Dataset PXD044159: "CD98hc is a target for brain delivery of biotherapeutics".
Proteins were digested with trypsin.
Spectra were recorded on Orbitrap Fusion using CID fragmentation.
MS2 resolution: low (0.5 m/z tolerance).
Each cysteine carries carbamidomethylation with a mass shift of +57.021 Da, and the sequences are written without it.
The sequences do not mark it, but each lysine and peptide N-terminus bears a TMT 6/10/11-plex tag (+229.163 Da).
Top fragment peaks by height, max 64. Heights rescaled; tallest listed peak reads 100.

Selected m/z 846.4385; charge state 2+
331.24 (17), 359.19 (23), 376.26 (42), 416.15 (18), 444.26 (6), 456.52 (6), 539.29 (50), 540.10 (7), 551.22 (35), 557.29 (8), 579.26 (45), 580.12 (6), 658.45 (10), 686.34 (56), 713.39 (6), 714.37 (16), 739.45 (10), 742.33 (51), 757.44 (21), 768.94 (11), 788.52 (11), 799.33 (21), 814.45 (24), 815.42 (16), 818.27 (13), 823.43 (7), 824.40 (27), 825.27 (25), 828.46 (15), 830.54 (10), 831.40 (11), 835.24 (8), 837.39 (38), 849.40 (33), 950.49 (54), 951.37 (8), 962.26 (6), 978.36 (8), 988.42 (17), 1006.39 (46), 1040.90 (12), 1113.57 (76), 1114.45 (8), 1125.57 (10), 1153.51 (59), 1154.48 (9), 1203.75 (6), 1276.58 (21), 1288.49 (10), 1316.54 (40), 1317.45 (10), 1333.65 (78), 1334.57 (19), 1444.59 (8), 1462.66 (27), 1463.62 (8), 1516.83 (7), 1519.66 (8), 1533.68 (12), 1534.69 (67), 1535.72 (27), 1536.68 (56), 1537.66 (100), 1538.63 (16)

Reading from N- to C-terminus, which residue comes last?
K (lysine).

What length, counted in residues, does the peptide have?
9 residues in total.

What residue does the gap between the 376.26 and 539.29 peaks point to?
gap=163.03; residue=tyrosine (Y); residue mass=163.06

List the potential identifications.
- EGYYTYFYK: near certain, 99%

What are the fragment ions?
| m/z | ion |
|---|---|
| 1333.65 | y8 |
| 1113.57 | y6 |
| 1153.51 | b7 |
| 686.34 | y3 |
| 950.49 | y5 |
| 742.33 | b4 |
| 539.29 | y2 |
| 1006.39 | b6 |
| 579.26 | b3 |
| 376.26 | y1 |
| 1316.54 | b8 |
| 837.39 | parent-H2O^2+ |
| 551.22 | a3 |
| 849.40 | y4 |
| 359.19 | b1 |
| 1276.58 | y7 |
| 1334.57 | y8 isotope |
| 416.15 | b2 |
| 331.24 | a1 |
| 988.42 | b6-H2O |
| 714.37 | a4 |
| 831.40 | y4-H2O |
| 658.45 | y8-H2O^2+ |
| 1317.45 | b8 isotope |
| 1154.48 | b7 isotope |
| 978.36 | a6 |
| 557.29 | y6^2+ |
| 951.37 | y5 isotope |
| 1114.45 | y6 isotope |
| 540.10 | y2 isotope |
| 580.12 | b3 isotope |

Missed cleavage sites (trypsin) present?
The peptide contains none.

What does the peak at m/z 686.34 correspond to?
m/z 686.34 = y3; the last 3 residues (FYK), charge 1+.

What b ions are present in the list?
b1, b2, b3, b4, b6, b7 and b8.